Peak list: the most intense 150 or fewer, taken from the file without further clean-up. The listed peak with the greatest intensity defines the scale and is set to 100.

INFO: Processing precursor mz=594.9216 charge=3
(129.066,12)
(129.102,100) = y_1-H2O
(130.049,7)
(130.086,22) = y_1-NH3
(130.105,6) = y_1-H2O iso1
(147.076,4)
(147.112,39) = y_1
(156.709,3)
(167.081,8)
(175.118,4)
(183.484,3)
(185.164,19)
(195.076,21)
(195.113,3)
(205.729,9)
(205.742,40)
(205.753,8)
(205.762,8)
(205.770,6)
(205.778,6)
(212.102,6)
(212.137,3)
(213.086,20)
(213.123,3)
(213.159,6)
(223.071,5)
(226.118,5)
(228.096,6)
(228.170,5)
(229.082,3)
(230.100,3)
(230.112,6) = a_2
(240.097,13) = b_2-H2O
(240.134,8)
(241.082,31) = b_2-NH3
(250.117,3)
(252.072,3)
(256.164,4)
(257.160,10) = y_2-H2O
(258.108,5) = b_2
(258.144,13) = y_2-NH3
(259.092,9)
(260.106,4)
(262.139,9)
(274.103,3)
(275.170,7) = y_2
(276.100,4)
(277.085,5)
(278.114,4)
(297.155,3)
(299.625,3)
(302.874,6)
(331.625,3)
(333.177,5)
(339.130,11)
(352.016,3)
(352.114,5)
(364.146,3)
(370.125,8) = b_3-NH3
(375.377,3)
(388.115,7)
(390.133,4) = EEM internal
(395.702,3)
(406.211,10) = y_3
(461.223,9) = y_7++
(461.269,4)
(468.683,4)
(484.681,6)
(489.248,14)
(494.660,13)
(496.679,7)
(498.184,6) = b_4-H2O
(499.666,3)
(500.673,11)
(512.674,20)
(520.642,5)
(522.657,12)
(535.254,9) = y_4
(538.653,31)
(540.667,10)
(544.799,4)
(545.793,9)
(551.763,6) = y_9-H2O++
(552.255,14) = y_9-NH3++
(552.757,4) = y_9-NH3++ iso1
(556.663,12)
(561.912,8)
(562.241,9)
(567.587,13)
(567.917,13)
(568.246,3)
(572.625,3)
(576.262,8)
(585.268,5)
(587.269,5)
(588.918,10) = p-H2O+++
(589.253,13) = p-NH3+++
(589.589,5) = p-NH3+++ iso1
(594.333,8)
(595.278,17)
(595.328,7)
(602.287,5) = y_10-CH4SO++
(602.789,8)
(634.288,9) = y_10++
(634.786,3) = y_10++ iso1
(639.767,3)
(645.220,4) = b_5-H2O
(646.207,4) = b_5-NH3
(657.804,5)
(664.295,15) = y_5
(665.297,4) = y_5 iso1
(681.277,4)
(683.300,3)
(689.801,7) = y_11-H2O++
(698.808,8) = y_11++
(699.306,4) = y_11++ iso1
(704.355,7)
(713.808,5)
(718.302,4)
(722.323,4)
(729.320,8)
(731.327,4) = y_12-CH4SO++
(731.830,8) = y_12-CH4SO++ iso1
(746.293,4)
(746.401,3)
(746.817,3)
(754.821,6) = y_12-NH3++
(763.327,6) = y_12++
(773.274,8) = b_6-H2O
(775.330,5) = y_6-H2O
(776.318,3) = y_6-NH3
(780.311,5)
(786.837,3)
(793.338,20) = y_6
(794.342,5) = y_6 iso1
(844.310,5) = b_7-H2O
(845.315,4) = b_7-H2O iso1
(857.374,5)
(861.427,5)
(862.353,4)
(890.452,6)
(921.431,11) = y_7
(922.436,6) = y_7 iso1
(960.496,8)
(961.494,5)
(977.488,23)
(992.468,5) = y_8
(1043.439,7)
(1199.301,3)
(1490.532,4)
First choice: QEEEM(ox)QAKEEEMQK - 0.99
Formula: C70H115N19O31S2
Theoretical neutral mass: 1781.7448 Da
Error: -1.0 ppm
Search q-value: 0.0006
Protein match: Myosin-11 (Myh11, O08638)
Taxon: Mus musculus
Measured neutral mass: 1781.743 Da

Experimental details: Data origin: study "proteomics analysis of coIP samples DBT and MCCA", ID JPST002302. Material from Mus musculus was analysed. Sample details: treatment: IgG control pull-down. Digestion was done with trypsin. Acquisition details: instrument Q Exactive, fragmentation HCD.